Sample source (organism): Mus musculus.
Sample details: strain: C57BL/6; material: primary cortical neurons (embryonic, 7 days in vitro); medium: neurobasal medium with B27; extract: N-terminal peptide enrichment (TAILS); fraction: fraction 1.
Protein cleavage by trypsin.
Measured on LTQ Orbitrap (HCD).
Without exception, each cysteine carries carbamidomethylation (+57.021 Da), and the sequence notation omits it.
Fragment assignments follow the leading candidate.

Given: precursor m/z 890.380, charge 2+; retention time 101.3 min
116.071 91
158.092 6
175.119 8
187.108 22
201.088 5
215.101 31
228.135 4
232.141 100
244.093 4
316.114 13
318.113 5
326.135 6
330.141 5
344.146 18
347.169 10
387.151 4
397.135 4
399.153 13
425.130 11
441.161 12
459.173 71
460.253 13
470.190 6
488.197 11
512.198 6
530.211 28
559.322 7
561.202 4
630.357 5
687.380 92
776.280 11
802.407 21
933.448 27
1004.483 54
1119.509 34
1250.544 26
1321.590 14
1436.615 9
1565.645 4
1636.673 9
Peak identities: 116.07 (a1) | 158.09 (y1-NH3) | 175.12 (y1) | 187.11 (a2) | 201.09 (AE internal) | 215.10 (b2) | 228.14 (GAV internal) | 232.14 (y2) | 244.09 (DGA internal) | 316.11 (AED internal) | 318.11 (DAM internal) | 326.14 (b3-H2O) | 330.14 (y3-NH3) | 344.15 (b3) | 347.17 (y3) | 387.15 (AEDA internal) | 441.16 (b4-H2O) | 459.17 (b4) | 460.25 (y4) | 512.20 (b5-H2O) | 530.21 (b5) | 559.32 (y5) | 630.36 (y6) | 687.38 (y7) | 776.28 (b7) | 802.41 (y8) | 933.45 (y9) | 1004.48 (y10) | 1119.51 (y11) | 1250.54 (y12) | 1321.59 (y13) | 1436.62 (y14) | 1565.65 (y15)
Best match: [+28.0313]-DAEDAMDAMDGAVLDGR 0.90
Modified residues: dimethylation on the N-terminus; Elemental formula: C70H114N20O30S2; Calculated mass: 1778.7451 Da; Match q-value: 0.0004; Protein: Serine/arginine-rich splicing factor 2 (Srsf2, Q62093); Protein positions: 67-83; Residues whose order the peaks leave open: D1-A2